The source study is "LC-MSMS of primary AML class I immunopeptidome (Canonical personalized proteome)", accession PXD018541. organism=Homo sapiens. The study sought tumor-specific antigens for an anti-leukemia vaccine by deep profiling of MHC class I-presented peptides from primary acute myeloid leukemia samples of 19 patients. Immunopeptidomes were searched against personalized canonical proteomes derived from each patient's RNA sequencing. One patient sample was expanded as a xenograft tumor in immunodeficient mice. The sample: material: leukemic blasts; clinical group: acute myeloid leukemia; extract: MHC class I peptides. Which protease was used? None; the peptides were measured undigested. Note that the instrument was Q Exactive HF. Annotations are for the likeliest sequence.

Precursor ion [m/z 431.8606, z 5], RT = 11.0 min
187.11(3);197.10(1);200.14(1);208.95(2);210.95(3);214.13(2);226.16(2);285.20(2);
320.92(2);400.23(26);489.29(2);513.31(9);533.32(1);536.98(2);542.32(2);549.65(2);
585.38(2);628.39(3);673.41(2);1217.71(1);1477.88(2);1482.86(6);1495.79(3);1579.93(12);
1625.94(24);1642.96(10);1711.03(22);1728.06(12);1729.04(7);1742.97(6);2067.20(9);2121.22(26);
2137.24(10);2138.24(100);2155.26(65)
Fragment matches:
m/z 187.11: y2 +PA
m/z 400.23: y4 +GR
m/z 513.31: y5 +L
m/z 1217.71: y10
m/z 1482.86: y12 +HK
m/z 1742.97: y14 +PY
m/z 285.20: b2 +KR
m/z 673.41: b5 +KPY
m/z 1642.96: b12
m/z 1625.94: b12-NH3
m/z 2155.26: precursor
Sequence: KRKPYHKKRKYELGRPA 90%
Calculated mass: 2154.2650 Da
Error: +0.7 ppm
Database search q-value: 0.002
From protein: Small ribosomal subunit protein eS8 (RPS8, P62241)
Residues: 17-33
Residues whose order the peaks leave open: K1-R2, P4-Y5, H6-K7, K8-E12, G14-R15, P16-A17